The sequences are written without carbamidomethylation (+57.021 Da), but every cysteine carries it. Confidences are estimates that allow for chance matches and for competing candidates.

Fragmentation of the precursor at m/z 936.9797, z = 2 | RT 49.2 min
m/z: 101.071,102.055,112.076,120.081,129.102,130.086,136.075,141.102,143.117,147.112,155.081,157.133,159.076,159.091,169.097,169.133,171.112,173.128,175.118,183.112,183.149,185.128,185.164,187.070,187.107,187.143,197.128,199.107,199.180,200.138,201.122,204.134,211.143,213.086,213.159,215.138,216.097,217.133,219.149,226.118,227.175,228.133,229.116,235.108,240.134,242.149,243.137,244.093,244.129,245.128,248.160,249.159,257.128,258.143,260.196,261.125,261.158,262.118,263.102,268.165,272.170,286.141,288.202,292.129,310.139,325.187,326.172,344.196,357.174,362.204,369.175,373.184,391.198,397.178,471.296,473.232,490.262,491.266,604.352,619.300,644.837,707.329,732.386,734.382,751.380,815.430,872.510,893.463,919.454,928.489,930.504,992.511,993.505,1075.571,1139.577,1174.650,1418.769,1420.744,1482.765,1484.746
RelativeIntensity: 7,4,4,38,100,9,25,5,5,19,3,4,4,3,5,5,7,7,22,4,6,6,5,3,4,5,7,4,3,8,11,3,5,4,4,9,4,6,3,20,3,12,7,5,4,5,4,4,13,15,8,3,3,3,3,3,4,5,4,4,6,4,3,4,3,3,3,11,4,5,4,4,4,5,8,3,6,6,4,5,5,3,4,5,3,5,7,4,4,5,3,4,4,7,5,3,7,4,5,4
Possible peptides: {"FN[Deamidated]KPFVFLM[Oxidation]IEQNTK": "98%"}
Elemental formula: C88H133N19O24S
Intensity explained: 42%
Cleavages seen: 10 of 14
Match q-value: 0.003
Observed mass: 1871.945 Da
Assigned peaks: immonium Q at 101.071 | immonium E at 102.055 | immonium F at 120.081 | y1-18 at 129.102 | y1-17 at 130.086 | y1 at 147.112 | a2 at 235.108 | y2 at 248.160 | b2 at 263.102 | y3-18 at 344.196 | y3 at 362.204 | b3-18 at 373.184 | b3 at 391.198 | y4-17 at 473.232 | y4 at 490.262 | PFVF internal at 491.266 | PFVFL internal at 604.352 | y5 at 619.300 | y6 at 732.386 | b6 at 734.382 | PFVFLM[Oxidation] internal at 751.380 | y7-64 at 815.430 | y8 at 992.511 | y9-64 at 1075.571 | y9 at 1139.577 | y10-64 at 1174.650 | y12-64 at 1418.769 | y12 at 1482.765

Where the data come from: Sample details: organism: Homo sapiens; material: dental calculus; extract: EDTA demineralization, FASP tryptic digest. Protease: trypsin. The instrument was Q Exactive HF.